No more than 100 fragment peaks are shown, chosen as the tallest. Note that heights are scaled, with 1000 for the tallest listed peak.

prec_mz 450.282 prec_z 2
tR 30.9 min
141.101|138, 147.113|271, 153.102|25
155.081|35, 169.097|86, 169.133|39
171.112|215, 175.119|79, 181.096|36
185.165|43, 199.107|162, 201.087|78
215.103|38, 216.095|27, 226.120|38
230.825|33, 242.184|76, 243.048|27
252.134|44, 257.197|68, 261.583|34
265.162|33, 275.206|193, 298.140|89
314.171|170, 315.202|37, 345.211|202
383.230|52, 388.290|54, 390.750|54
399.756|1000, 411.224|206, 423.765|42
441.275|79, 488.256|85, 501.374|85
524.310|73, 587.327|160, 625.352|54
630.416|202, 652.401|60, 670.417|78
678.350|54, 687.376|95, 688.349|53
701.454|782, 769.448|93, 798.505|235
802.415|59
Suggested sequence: TPAEILKK, 99%
Theoretical neutral mass: 898.5488 Da
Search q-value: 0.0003
Measured neutral mass: 898.549 Da
Residues the ladder does not order: none
Fragment matches: internal PA-CO (141.101), y1 (147.113), internal PA (169.097), a2 (171.112), b2-H2O (181.096), b2 (199.107), internal AE (201.087), internal LK (242.184), b3-H2O (252.134), y2-H2O (257.197), y2 (275.206), internal PAE (298.140), internal AEI (314.171), y3 (388.290), y7-H2O++ (390.750), y7++ (399.756), internal PAEI (411.224), prec-H2O++ (441.275), y4 (501.374), b6 (625.352), y5 (630.416), internal PAEILK (652.401), y6 (701.454), y7 (798.505)

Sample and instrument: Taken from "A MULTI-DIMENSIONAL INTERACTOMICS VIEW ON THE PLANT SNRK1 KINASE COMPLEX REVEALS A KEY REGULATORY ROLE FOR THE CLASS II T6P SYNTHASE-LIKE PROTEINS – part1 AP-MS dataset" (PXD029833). This one is from Arabidopsis thaliana. Protease: trypsin.